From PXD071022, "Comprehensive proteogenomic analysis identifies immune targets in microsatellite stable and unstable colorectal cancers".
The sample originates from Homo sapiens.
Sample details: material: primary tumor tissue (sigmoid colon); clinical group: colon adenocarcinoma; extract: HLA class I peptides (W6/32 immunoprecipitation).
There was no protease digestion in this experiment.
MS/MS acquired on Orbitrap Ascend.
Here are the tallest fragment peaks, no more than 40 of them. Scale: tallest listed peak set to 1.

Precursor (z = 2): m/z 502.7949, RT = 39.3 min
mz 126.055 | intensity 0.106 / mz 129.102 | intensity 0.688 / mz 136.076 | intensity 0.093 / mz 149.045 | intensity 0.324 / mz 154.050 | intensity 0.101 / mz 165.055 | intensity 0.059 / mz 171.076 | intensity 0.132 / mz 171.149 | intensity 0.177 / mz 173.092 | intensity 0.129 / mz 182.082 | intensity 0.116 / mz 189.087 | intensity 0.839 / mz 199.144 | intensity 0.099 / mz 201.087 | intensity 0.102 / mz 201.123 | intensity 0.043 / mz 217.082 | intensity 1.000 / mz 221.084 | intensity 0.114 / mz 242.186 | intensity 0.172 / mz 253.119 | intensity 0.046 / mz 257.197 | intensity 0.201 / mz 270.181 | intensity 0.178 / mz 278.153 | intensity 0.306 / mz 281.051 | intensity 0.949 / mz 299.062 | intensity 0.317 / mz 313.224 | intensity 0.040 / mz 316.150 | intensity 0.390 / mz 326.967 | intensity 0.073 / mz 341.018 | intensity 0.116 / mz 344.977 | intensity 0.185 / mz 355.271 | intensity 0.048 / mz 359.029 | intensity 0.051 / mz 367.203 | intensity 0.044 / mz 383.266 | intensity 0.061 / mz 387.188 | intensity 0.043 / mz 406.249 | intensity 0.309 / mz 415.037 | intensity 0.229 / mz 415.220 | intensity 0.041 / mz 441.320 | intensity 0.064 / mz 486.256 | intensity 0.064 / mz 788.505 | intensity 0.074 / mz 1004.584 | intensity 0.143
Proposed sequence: SEVVAIKKM
Match confidence: very high, 99%
Mods: none
Elemental formula: C44H81N11O13S
Matched intensity: 42%
Bond coverage: 6 of 8
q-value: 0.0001
Precursor neutral mass: 1003.575 Da
Fragment matches: 189.087 is a2; 217.082 is b2; 270.181 is int VVA; 278.153 is y2; 313.224 is int AIK; 316.150 is b3; 383.266 is int VVAI; 406.249 is y3; 415.220 is b4; 441.320 is int AIKK; 486.256 is b5; 788.505 is y7; 1004.584 is parent